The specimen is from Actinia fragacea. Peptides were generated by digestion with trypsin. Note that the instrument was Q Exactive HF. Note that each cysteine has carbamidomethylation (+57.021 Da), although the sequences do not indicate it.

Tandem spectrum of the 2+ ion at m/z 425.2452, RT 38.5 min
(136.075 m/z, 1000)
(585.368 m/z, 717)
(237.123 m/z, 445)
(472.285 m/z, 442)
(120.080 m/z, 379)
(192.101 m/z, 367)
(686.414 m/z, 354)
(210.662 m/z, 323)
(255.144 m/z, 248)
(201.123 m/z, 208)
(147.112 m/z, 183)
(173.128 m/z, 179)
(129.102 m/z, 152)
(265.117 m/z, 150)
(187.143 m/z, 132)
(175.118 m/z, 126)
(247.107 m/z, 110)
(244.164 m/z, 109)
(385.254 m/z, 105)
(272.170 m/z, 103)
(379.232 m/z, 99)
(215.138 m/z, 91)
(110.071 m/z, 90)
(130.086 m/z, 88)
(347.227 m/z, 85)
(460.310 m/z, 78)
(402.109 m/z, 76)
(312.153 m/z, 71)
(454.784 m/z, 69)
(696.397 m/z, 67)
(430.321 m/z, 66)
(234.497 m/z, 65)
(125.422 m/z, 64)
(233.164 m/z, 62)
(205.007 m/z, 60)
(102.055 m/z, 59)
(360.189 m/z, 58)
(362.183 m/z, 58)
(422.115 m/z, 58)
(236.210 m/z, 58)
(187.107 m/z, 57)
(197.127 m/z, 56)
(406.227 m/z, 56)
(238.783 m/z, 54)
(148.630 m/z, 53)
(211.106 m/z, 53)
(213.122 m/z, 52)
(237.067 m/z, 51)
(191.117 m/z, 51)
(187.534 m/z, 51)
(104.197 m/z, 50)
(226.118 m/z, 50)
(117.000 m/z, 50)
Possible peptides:
  YTLSIPR [almost certain]
Formula: C39H64N10O11; Backbone bonds with an ion: 6 of 6; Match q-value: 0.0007; Protein: Uncharacterized protein LOC116293578 (LOC116293578, A0A6P8HWC7); Location: 357-363; Order not shown by the fragments: none
Fragment ions:
  175.118 y1+
  272.170 y2+
  385.254 y3+
  472.285 y4+
  585.368 y5+
  686.414 y6+
  265.117 b2+
  255.144 y2-NH3+
  247.107 b2-H2O+
  360.189 b3-H2O+
  237.123 a2+
  173.128 internal LS-CO
  187.143 internal TL-CO
  197.127 internal TL-H2O
  201.123 internal LS
  215.138 internal TL
  136.075 imm Y